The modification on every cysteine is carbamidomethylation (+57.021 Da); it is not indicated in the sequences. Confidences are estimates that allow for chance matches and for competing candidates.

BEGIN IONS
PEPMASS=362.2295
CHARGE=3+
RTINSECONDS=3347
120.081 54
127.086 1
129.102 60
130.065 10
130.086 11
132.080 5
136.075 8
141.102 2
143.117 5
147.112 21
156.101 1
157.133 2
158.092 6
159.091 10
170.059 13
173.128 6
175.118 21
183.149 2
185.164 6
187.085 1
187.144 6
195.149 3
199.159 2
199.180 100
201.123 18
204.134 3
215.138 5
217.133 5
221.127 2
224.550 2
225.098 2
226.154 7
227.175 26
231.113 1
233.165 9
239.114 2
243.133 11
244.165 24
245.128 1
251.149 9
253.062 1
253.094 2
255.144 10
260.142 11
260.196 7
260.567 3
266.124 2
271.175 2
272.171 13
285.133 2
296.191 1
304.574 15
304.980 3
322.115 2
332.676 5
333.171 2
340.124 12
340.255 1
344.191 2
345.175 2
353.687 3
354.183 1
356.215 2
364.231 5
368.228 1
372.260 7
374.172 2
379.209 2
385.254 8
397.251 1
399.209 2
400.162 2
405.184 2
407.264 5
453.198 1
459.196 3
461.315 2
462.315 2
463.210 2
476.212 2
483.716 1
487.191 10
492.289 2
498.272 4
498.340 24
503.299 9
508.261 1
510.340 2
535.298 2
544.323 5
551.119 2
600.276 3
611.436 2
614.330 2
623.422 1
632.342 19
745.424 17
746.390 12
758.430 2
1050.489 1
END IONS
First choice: LLLLEMKPK
Probability correct: 0.99
Modifications: none; Calculated mass: 1083.6726 Da; Precursor error: -5.4 ppm; Matched intensity: 41%; Cleavages seen: 7 of 8; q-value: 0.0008; Protein's organism: Mus musculus; Neutral mass: 1083.667 Da; Stretches of unproven order: none
Labelled peaks: 129.102 y1-18, 130.086 y1-17, 147.112 y1, 199.180 a2, 226.154 y2-18, 227.175 b2, 244.165 y2, 340.255 b3, 356.215 int(LLE), 372.260 y3, 374.172 int(LEM), 503.299 y4, 614.330 y5-18, 632.342 y5, 745.424 y6

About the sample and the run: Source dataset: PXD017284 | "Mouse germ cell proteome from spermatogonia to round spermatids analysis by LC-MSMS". Organism: Mus musculus. Conditions of this sample: material: male germ cells; fraction: fraction 5. The protein sample was treated with trypsin for digestion. Acquisition: HCD on Q Exactive HF.